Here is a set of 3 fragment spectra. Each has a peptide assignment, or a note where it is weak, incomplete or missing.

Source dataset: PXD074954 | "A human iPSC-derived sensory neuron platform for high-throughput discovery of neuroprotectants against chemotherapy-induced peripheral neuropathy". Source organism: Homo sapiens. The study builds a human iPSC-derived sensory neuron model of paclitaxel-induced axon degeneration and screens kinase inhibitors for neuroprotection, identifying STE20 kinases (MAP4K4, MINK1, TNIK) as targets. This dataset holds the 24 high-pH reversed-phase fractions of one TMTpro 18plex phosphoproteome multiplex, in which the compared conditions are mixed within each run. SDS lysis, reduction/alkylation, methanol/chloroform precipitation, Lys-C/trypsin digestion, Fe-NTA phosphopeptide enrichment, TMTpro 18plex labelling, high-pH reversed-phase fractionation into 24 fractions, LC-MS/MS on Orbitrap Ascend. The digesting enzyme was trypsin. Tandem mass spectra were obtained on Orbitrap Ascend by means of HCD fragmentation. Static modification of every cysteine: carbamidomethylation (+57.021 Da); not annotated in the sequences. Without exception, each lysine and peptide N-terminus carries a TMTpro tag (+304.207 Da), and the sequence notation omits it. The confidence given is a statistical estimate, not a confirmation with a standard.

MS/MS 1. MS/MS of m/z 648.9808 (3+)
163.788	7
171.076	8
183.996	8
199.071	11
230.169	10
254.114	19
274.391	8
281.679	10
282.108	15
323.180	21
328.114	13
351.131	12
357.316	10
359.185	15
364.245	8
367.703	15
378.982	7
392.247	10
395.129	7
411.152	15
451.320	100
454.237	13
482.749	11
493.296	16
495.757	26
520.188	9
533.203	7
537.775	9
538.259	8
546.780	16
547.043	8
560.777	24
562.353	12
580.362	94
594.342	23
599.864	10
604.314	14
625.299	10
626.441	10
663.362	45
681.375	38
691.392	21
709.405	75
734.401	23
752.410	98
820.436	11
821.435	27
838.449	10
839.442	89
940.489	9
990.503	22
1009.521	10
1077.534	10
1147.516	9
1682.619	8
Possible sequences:
#1 STTSASTS[+79.9663]EEEK	high, 99%
Modifications: phosphorylation on S8 | Formula: C64[13C]14H132N15[15N]4O35P | Bonds covered: 11 of 11 | Measured neutral mass: 1943.921 Da
Peaks accounted for: y1 at 451.320 | b5 at 752.410 | y2 at 580.362 | b6 at 839.442 | y3 at 709.405 | b4-H2O at 663.362 | b4 at 681.375 | b6-H2O at 821.435 | b5-H2O at 734.401 | b3 at 594.342 | y3-H2O at 691.392 | b2 at 493.296 | y5-H3PO4 2+ at 454.237 | y2-H2O at 562.353 | y4-H2O at 820.436 | b1 at 392.247 | b8-H3PO4 at 1009.521 | y2-H2O 2+ at 281.679 | y4 at 838.449 | b7 at 940.489

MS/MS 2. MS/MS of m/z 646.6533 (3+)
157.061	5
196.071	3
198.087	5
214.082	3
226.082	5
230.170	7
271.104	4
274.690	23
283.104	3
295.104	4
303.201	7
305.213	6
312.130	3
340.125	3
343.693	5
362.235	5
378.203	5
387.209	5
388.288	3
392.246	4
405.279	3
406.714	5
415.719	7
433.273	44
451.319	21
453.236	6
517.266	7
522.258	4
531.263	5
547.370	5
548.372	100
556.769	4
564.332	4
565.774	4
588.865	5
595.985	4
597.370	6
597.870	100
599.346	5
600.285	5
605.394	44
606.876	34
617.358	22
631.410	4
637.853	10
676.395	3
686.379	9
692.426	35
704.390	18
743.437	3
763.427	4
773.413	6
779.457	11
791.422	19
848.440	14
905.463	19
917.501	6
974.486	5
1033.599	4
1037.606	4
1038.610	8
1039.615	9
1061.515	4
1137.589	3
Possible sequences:
#1 GAPSSSGGS[+79.9663]SSSGPK	low, 55%
#2 GAPSSSGGSS[+79.9663]SSGPK	low, 40%
Measured neutral mass: 1936.938 Da
Peaks accounted for, taking the likeliest candidate: y2 at 548.372 | b2 at 433.273 | y3 at 605.394 | y4 at 692.426 | y2 2+ at 274.690 | b4 at 617.358 | y1 at 451.319 | b6 at 791.422 | b8 at 905.463 | b5 at 704.390 | b7 at 848.440 | y5 at 779.457 | b5-H2O at 686.379 | y3 2+ at 303.201 | b6-H2O at 773.413 | tag ion at 305.213 | b1 at 362.235 | b4-H2O at 599.346 | b9-H3PO4 at 974.486 | b10-H3PO4 at 1061.515 | a6 at 763.427 | a2 at 405.279 | a5 at 676.395

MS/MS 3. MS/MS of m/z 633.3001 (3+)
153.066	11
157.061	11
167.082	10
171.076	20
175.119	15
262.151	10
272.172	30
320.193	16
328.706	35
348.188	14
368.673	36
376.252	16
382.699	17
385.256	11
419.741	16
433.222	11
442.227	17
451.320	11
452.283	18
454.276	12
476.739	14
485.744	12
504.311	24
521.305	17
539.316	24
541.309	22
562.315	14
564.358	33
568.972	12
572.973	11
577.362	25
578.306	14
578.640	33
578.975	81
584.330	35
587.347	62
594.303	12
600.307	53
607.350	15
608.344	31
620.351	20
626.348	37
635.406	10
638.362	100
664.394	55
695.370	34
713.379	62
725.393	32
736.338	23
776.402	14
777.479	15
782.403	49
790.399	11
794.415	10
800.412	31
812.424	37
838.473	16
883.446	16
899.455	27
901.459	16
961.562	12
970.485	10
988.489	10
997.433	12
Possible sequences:
#1 FSSSSTSSSPSS[+79.9663]LPR	fairly high, 95%
Modifications: phosphorylation on S12 | Formula: C70[13C]7H126N19[15N]2O32P | Bonds covered: 11 of 14 | Measured neutral mass: 1896.878 Da
Peaks accounted for: y6-H3PO4 at 638.362 | b4 at 713.379 | b5-H2O at 782.403 | b3 at 626.348 | y8-H3PO4 at 812.424 | y6 2+ at 368.673 | b4-H2O at 695.370 | y7-H3PO4 at 725.393 | b5 at 800.412 | y2 at 272.172 | y9-H3PO4 at 899.455 | b2 at 539.316 | y6 at 736.338 | y5-H3PO4 at 541.309 | b1 at 452.283 | b2-H2O at 521.305 | b6 at 901.459 | b6-H2O at 883.446 | y1 at 175.119 | y4-H3PO4 at 454.276 | y9 at 997.433 | y3 at 385.256 | b7 at 988.489 | b7-H2O at 970.485